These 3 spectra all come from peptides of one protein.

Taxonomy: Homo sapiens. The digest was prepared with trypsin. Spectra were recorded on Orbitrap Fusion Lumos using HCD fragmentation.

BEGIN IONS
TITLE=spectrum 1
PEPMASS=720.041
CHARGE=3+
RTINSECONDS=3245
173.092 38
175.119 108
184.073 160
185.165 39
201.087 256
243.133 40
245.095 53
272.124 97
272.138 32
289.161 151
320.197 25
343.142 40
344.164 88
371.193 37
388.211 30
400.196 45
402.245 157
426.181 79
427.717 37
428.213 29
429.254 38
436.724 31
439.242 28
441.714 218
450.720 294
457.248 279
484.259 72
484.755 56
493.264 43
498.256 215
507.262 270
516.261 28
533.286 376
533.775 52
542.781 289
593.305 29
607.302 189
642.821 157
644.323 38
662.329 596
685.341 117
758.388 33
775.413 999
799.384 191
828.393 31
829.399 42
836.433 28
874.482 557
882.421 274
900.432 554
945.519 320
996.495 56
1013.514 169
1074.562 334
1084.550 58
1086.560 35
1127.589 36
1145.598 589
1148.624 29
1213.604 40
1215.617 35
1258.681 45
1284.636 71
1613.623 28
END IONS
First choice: M[+15.9949]PVIPMNTIAEAVIEMINR
Probability correct: 0.98
Other possibilities: n/a
Peak labels: [(173.092, "int. AE-28"), (175.119, "y1"), (201.087, "int. AE"), (243.133, "int. IE"), (245.095, "b2"), (272.124, "int. AEA"), (272.138, "y2-17"), (289.161, "y2"), (343.142, "int. PMN"), (344.164, "b3"), (371.193, "int. AEAV"), (388.211, "y6(2+)"), (402.245, "y3"), (429.254, "a4"), (439.242, "b4-18"), (457.248, "b4"), (516.261, "y4-17"), (533.286, "y4"), (644.323, "y5-18"), (662.329, "y5"), (685.341, "b6"), (758.388, "y6-17"), (775.413, "y6"), (799.384, "b7"), (836.433, "b8-64"), (874.482, "y7"), (882.421, "b8-18"), (900.432, "b8"), (945.519, "y8"), (996.495, "b9-17"), (1013.514, "b9"), (1074.562, "y9"), (1084.550, "b10"), (1127.589, "y10-18"), (1145.598, "y10"), (1213.604, "b11"), (1258.681, "y11"), (1284.636, "b12")]

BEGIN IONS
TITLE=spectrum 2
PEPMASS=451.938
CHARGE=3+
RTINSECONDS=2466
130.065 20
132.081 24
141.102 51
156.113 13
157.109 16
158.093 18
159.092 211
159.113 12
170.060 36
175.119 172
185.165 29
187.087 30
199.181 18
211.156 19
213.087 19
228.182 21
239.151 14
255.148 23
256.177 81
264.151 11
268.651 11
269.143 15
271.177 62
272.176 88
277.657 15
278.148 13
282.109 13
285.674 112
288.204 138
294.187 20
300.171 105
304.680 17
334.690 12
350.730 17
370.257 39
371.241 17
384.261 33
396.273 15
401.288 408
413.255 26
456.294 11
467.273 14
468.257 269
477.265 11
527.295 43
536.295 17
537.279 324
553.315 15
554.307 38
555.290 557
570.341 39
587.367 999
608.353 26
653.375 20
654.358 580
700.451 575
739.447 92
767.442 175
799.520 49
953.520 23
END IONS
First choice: RVPN[+0.9840]SVLWLLR
Probability correct: 0.98
Other possibilities: n/a
Peak labels: [(157.109, "y1-18"), (158.093, "y1-17"), (159.092, "immonium W"), (175.119, "y1"), (213.087, "int. PN[+0.9840]"), (228.182, "a2"), (239.151, "b2-17"), (256.177, "b2"), (269.143, "b5-18(2+)"), (271.177, "y2-17"), (272.176, "int. LW-28"), (278.148, "b5(2+)"), (285.674, "y4-17(2+)"), (288.204, "y2"), (294.187, "y4(2+)"), (300.171, "int. LW"), (350.730, "y5(2+)"), (384.261, "y3-17"), (401.288, "y3"), (413.255, "int. LWL"), (468.257, "b4"), (477.265, "b8(2+)"), (527.295, "a5"), (537.279, "b5-18"), (555.290, "b5"), (570.341, "y4-17"), (587.367, "y4"), (654.358, "b6"), (700.451, "y5"), (739.447, "a7"), (767.442, "b7"), (799.520, "y6"), (953.520, "b8")]

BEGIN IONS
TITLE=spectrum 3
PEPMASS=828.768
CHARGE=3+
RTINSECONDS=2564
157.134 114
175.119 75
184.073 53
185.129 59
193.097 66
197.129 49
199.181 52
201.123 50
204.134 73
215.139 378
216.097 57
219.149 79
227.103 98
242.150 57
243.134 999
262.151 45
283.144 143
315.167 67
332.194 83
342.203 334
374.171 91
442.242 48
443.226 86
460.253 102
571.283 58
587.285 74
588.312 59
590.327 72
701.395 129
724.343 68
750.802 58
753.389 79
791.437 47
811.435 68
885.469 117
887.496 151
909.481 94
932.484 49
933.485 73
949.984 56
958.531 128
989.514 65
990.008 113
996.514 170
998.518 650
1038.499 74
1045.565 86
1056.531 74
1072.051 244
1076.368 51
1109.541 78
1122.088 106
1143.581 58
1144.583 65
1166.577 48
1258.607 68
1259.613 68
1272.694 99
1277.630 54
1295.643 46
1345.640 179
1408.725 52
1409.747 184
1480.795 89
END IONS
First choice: LEVFPEFAAAHSNLASVLQQQGK
Probability correct: 0.99
Other possibilities: n/a
Peak labels: [(157.134, "int. LA-28"), (185.129, "int. LA"), (204.134, "y2"), (215.139, "a2"), (227.103, "int. PE"), (242.150, "int. LQ"), (243.134, "b2"), (315.167, "y3-17"), (332.194, "y3"), (342.203, "b3"), (374.171, "int. FPE"), (442.242, "y4-18"), (443.226, "y4-17"), (460.253, "y4"), (571.283, "y5-17"), (587.285, "int. PEFAAA"), (588.312, "y5"), (701.395, "y6"), (885.469, "y17(2+)"), (887.496, "y8"), (949.984, "y18(2+)"), (958.531, "y9"), (989.514, "y19-18(2+)"), (990.008, "y19-17(2+)"), (998.518, "y19(2+)"), (1072.051, "y20(2+)"), (1272.694, "y12"), (1409.747, "y13"), (1480.795, "y14")]

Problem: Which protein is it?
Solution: UDP-N-acetylglucosamine--peptide N-acetylglucosaminyltransferase 110 kDa subunit (OGT, O15294).

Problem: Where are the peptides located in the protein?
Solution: LEVFPEFAAAHSNLASVLQQQGK (354-376), MPVIPMNTIAEAVIEMINR (774-792), RVPNSVLWLLR (867-877).

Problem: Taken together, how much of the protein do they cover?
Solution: They cover 5% of the protein, 53 of its 1046 residues.